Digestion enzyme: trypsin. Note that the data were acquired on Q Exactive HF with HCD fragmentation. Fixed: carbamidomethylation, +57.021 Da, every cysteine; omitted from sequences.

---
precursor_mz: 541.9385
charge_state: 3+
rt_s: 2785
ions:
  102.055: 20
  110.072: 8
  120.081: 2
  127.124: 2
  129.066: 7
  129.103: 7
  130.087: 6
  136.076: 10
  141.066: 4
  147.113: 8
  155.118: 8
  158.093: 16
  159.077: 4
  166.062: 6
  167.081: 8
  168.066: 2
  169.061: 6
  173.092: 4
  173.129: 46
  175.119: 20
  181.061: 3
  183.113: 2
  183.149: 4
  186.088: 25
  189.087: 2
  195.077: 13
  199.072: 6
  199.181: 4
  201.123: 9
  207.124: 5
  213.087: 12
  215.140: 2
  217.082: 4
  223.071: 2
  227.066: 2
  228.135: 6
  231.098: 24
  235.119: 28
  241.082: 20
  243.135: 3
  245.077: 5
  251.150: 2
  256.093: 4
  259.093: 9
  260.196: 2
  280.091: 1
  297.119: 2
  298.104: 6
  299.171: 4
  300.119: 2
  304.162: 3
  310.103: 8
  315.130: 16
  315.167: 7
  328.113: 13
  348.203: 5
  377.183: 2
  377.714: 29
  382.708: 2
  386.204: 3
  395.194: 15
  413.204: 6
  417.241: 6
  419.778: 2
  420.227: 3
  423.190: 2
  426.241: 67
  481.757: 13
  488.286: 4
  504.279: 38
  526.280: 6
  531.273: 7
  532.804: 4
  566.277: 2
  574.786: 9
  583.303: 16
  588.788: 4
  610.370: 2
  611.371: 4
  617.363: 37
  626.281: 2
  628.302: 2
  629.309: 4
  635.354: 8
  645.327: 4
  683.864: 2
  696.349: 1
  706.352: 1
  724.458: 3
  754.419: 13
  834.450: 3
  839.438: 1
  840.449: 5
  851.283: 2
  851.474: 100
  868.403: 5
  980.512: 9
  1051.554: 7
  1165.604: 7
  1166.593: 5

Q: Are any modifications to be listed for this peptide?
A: None.

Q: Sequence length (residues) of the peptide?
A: Residues: 14.

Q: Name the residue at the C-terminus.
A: R (arginine).

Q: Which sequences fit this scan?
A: EESINAEPHISIER
Probability: 0.99

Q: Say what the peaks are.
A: 851.474 y7, 426.241 y7(2+), 173.129 int SI-CO, 504.279 y4, 617.363 y5, 377.714 y6(2+), 235.119 int PH, 186.088 int NA, 231.098 a2, 175.119 y1, 102.055 a1, 241.082 b2-H2O, 158.093 y1-NH3, 583.303 y10(2+), 315.130 int NAE, 481.757 y8-H2O(2+), 754.419 y6, 328.113 b3-H2O, 259.093 b2, 980.512 y8, 201.123 int SI, 574.786 y10-NH3(2+), 110.072 imm. H, 1051.554 y9, 315.167 int SIN, 1165.604 y10, 526.280 y9(2+), 228.135 int IN, 199.072 int ES-H2O, 207.124 int PH-CO, 348.203 int PHI, 217.082 int ES, 299.171 int INA, 834.450 y7-NH3, 304.162 y2, 243.135 int IE, 386.204 int SINA, 189.087 int ES-CO, 251.150 int HI, 215.140 int IE-CO, 183.113 int SI-H2O, 626.281 b6-H2O, 297.119 int NAE-H2O

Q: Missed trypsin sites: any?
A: There are none.

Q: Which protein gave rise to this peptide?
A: Trans-4-hydroxy-L-proline dehydratase (pflD, A0A031WDE4), residues 14 to 27; number of other genes with the same peptide: 3.

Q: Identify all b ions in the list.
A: b2.